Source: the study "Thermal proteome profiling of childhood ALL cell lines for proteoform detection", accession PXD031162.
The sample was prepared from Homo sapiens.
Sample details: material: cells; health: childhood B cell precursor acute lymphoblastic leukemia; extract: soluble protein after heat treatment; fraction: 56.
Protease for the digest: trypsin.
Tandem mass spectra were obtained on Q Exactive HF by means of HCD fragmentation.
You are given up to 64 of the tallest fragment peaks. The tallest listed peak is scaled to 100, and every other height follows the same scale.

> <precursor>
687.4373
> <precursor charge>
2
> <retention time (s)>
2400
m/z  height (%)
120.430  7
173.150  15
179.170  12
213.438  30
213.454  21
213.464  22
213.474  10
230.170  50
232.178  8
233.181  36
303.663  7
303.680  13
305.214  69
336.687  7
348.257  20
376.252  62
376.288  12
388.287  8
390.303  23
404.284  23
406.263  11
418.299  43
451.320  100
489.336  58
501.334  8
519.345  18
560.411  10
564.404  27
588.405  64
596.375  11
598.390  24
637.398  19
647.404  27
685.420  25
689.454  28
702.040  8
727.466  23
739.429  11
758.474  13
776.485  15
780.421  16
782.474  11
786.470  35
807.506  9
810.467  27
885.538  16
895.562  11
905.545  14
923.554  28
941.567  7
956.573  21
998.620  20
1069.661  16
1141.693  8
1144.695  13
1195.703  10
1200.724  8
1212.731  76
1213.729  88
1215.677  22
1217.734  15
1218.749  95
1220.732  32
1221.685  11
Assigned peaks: y_1 at 451.320 | y_2 at 598.390 | y_3 at 685.420 | y_4 at 786.470 | y_5 at 885.538 | y_6 at 998.620 | b_1 at 376.252 | b_2 at 489.336 | b_3 at 588.405 | b_4 at 689.454 | b_5 at 776.485 | b_6 at 923.554 | b_5-H2O at 758.474 | b_6-H2O at 905.545 | a_1 at 348.257 | a_3 at 560.411 | a_6 at 895.562 | intact tag at 305.214
Interpretation: [TMTpro]-ALVTSFK[TMTpro] [near certain, 99%]
Modified residues: a TMTpro tag on the N-terminus and a TMTpro tag on K7; Formula: C52[13C]14H110N10[15N]4O16; Monoisotopic mass: 1372.8575 Da; Mass error: +1.8 ppm; Intensity explained: 38%; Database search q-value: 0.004; Protein match: Cullin-5 (CUL5, Q93034); Location: 268-274; Precursor neutral mass: 1372.860 Da; Termini: one end was not made by the enzyme; Stretches of unproven order: none